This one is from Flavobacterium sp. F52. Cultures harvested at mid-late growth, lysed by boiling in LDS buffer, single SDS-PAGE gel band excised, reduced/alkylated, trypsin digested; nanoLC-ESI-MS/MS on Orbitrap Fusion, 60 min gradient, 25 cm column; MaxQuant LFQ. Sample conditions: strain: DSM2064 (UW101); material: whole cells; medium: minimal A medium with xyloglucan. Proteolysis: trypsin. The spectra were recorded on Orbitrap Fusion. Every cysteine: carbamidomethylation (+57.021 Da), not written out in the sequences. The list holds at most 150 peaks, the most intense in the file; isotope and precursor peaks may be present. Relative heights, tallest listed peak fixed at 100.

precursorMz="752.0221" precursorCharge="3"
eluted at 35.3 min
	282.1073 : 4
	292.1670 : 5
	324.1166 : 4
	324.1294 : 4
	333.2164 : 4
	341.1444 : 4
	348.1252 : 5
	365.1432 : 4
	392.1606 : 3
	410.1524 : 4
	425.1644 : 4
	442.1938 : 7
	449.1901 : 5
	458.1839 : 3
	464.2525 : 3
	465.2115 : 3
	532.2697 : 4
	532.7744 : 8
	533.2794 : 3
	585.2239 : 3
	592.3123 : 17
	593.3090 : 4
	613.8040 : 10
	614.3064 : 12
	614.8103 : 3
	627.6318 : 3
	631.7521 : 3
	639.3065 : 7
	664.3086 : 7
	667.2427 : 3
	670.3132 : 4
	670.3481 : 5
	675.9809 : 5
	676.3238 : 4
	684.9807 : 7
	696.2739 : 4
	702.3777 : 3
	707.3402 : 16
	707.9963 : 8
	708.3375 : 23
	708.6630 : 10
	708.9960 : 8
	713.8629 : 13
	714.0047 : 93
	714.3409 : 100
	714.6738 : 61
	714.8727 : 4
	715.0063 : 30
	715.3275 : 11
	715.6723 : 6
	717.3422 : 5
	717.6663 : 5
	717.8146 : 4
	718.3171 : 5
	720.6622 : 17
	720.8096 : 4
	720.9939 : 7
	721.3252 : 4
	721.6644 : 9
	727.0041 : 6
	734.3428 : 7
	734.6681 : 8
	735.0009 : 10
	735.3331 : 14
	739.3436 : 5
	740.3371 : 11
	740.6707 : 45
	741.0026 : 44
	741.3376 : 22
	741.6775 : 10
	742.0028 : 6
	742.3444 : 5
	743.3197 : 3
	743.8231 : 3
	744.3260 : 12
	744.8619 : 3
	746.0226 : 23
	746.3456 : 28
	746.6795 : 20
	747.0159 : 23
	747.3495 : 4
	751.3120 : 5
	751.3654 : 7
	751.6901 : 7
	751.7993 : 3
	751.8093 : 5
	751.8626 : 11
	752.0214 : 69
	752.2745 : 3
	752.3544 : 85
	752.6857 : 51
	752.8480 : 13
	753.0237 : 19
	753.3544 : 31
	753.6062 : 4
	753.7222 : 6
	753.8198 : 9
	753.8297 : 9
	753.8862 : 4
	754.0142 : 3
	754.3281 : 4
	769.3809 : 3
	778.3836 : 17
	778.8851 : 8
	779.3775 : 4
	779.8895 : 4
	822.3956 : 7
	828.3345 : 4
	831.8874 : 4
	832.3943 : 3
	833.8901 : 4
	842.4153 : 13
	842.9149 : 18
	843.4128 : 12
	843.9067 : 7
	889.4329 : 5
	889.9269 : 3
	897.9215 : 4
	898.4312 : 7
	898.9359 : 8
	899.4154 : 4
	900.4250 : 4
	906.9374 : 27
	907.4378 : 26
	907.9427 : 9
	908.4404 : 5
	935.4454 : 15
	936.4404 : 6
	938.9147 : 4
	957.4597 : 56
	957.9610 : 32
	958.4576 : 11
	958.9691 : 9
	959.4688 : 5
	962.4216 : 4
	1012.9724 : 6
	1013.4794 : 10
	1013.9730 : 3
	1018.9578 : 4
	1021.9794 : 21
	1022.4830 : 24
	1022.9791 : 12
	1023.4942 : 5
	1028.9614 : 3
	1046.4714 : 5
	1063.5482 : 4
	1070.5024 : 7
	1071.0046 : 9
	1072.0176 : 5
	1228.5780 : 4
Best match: NPETEQESLYKDLDQMSVK (confident, 99%)
Modifications: none; Calculated mass: 2253.0471 Da; Mass error: -1.2 ppm; Order not fixed by the main ion series: S17-K19
Fragment ions: y3 = 333.22 | y4 = 464.25 | y5 = 592.31 | y6 = 707.34 | y8 = 935.45 | y9 = 1063.55 | y9(2+) = 532.27 | y10(2+) = 613.80 | y11(2+) = 670.35 | y12(2+) = 713.86 | y13(2+) = 778.38 | y14(2+) = 842.42 | y15(2+) = 906.94 | y16(2+) = 957.46 | y17(2+) = 1021.98 | y18(2+) = 1070.50 | y18(3+) = 714.00 | b3 = 341.14 | b4 = 442.19 | b7 = 828.33 | b12(2+) = 717.81 | b14(2+) = 831.89 | y13-18(2+) = 769.38 | y14-17(2+) = 833.89 | y15-18(2+) = 897.92 | y15-17(2+) = 898.43 | y17-18(2+) = 1012.97 | y17-17(2+) = 1013.48 | b3-17 = 324.12 | b4-17 = 425.16 | precursor-18(3+) = 746.02 | precursor-17(3+) = 746.35 | precursor(3+) = 752.02 | int(YK) = 292.17 | y10(2+) iso1 = 614.31 | y10(2+) iso2 = 614.81 | y18(3+) iso1 = 714.34 | y18(3+) iso2 = 714.67 | y18(3+) iso3 = 715.01 | b12(2+) iso1 = 718.32 | precursor-17(3+) iso1 = 746.68 | precursor-17(3+) iso2 = 747.02 | precursor-17(3+) iso3 = 747.35 | precursor(3+) iso1 = 752.35 | precursor(3+) iso2 = 752.69 | precursor(3+) iso3 = 753.02 | y13(2+) iso1 = 778.89 | b14(2+) iso1 = 832.39 | y14(2+) iso1 = 842.91 | y14(2+) iso2 = 843.41 | y15-17(2+) iso1 = 898.94 | y15(2+) iso1 = 907.44 | y15(2+) iso2 = 907.94 | y15(2+) iso3 = 908.44 | y8 iso1 = 936.44 | y16(2+) iso1 = 957.96 | y16(2+) iso2 = 958.46 | y17-17(2+) iso1 = 1013.97 | y17(2+) iso1 = 1022.48 | y17(2+) iso2 = 1022.98 | y18(2+) iso1 = 1071.00